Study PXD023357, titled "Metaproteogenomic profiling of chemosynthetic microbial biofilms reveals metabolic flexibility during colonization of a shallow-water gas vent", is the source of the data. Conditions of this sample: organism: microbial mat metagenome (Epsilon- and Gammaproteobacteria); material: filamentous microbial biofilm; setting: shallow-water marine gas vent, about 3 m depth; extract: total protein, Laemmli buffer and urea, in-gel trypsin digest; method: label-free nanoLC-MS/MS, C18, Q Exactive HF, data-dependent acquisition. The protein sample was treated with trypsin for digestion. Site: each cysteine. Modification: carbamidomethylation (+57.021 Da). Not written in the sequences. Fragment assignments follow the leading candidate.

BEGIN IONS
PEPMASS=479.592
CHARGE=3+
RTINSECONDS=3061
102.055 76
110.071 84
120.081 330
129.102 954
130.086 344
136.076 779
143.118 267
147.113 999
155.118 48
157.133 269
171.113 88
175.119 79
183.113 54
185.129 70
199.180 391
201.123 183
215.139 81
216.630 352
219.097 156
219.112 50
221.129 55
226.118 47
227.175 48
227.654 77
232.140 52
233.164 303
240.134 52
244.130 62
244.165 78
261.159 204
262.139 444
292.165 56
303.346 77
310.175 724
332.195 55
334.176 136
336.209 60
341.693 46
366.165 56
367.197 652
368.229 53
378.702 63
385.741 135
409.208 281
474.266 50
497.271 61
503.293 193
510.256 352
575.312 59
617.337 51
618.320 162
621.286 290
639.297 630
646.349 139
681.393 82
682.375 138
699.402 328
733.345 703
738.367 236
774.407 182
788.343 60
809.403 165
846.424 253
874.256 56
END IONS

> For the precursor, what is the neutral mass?
Neutral mass: 1435.754 Da; formula: (m/z − 1.00728) × 3.

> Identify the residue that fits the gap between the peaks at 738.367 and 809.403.
It works out to 71.036, which fits alanine (A) (residue mass 71.037).

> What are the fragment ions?
imm(E)	102.055
imm(F)	120.081
b2^2+	129.102
y1-NH3	130.086
internal AV-CO	143.118
y1	147.113
internal AV	171.113
y2-H2O	244.130
y2	262.139
b6-NH3^2+	341.693
b3-H2O	368.229
y3	409.208
y4	510.256
y5-H2O	621.286
y5	639.297
b6-H2O	681.393
b6-NH3	682.375
b6	699.402
y6	738.367
y7	809.403

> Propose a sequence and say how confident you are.
KKEIEAVETFDK [0.99]

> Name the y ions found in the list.
y1, y2, y3, y4, y5, y6 and y7.

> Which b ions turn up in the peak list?
b2 and b6.